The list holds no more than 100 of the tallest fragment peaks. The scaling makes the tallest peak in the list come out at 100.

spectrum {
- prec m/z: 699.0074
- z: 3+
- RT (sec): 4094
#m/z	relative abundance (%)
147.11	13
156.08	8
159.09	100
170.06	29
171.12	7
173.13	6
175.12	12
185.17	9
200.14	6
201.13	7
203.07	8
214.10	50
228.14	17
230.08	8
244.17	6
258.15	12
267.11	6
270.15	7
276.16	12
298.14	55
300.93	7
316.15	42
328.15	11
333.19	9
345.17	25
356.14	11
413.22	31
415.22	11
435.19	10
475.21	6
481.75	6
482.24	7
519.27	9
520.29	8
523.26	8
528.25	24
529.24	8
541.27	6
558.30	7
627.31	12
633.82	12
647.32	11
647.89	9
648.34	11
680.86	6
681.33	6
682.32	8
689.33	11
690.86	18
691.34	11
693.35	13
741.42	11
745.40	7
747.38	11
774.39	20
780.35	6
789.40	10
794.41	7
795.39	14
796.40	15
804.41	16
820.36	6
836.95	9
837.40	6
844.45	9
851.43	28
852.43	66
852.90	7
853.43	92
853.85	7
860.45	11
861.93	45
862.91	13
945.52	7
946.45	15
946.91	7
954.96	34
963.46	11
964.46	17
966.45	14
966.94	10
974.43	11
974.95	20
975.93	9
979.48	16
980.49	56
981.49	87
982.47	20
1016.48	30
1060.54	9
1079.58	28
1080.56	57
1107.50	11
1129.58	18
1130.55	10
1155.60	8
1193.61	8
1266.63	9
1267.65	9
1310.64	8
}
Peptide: WWDNLNHLNQFVDHEK
Confidence: 99%
Competing matches: none
Modified residues: none | Calculated mass: 2093.9708 Da | Precursor error: +14.1 ppm | Explained intensity: 30% | Bond coverage: 13 of 15
What each peak is:
m/z 147.11: y1
m/z 159.09: immonium W
m/z 258.15: y2-H2O
m/z 276.16: y2
m/z 345.17: a2
m/z 413.22: y3
m/z 475.21: b7-NH3 2+
m/z 528.25: y4
m/z 627.31: y5
m/z 633.82: y10 2+
m/z 682.32: y11-NH3 2+
m/z 747.38: y12 2+
m/z 774.39: y6
m/z 795.39: y13-H2O 2+
m/z 804.41: y13 2+
m/z 852.90: y14-H2O 2+
m/z 861.93: y14 2+
m/z 946.45: y15-NH3 2+
m/z 954.96: y15 2+
m/z 966.45: b15-NH3 2+
m/z 974.95: b15 2+
m/z 1016.48: y8
m/z 1129.58: y9
m/z 1266.63: y10

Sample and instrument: The biological source of the sample is Homo sapiens. The sample: strain: HK-2; material: cells. Proteins were digested with trypsin. Instrument used: Q Exactive. Fragmentation used: HCD.